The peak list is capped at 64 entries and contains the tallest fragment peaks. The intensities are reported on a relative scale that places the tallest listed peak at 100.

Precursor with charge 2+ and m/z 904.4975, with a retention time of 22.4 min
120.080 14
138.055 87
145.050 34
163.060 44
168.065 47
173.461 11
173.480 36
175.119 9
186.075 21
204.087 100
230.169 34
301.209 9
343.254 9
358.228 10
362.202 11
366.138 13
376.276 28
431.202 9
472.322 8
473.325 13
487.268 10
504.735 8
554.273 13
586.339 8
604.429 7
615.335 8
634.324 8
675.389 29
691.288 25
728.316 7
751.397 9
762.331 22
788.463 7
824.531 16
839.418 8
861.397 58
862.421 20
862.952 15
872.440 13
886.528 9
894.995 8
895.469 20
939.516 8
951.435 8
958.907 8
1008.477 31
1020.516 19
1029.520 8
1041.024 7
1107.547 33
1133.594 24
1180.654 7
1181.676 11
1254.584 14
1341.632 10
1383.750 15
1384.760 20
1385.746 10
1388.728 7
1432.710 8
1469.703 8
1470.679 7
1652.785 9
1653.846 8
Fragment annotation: 376.276 y1 | 675.389 y4 | 788.463 y5 | 358.228 b1 | 487.268 b2 | 615.335 b3 | 1020.516 b6 | 1133.594 b7 | 1432.710 b10 | 230.169 cleaved tag
ID: [TMT6plex]-QEQYLEIPSDK[TMT6plex]
Conf.: good, 90%
Modifications: a TMT 6/10/11-plex tag on the N-terminus and a TMT 6/10/11-plex tag on K11 | Mass error: +1.9 ppm | Share of listed intensity explained: 15% | Bonds covered: 6 of 10 | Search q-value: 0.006 | Neutral mass: 1806.980 Da

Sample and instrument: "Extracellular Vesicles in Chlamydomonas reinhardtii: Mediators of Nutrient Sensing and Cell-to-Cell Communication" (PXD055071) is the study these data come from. The specimen is from Chlamydomonas reinhardtii. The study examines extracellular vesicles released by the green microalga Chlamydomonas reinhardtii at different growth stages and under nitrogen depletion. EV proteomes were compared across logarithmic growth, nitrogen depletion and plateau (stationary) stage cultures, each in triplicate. Sample conditions: material: extracellular vesicles from culture medium. Protein cleavage by trypsin. MS/MS on Orbitrap Fusion, fragmentation by HCD.